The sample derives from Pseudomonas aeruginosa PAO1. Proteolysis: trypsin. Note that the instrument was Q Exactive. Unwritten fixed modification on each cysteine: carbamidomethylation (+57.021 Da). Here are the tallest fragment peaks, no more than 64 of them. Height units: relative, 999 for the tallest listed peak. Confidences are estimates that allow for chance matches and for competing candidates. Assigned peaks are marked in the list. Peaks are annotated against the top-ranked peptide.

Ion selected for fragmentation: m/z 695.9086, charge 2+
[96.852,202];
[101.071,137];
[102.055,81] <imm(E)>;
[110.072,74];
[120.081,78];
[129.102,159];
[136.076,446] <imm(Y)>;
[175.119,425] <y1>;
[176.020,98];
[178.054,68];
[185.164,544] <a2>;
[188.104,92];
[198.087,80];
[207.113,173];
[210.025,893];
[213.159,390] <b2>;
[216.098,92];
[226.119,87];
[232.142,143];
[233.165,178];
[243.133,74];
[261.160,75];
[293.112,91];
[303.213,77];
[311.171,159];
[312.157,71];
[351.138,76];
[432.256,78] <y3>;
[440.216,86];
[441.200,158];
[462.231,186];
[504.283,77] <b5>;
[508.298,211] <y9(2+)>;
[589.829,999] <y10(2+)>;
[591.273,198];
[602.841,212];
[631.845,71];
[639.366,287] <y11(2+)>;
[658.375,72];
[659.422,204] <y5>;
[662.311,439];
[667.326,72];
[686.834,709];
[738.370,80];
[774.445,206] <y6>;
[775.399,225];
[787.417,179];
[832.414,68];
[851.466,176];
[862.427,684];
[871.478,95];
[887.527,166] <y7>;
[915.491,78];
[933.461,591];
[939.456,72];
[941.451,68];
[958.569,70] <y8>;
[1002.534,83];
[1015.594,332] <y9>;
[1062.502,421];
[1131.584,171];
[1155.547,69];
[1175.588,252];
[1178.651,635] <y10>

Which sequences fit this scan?
IVYGALDKVKER
How sure: 0.99
Competing matches: none
Apparently also in the isolation window: QSLEASLAETEGR [z=2] - b2 216.098, y2 232.142, y4 462.231, y5 591.273, y6 662.311, y7 775.399, y8 862.427, y9 933.461, y10 1062.502, y11 1175.588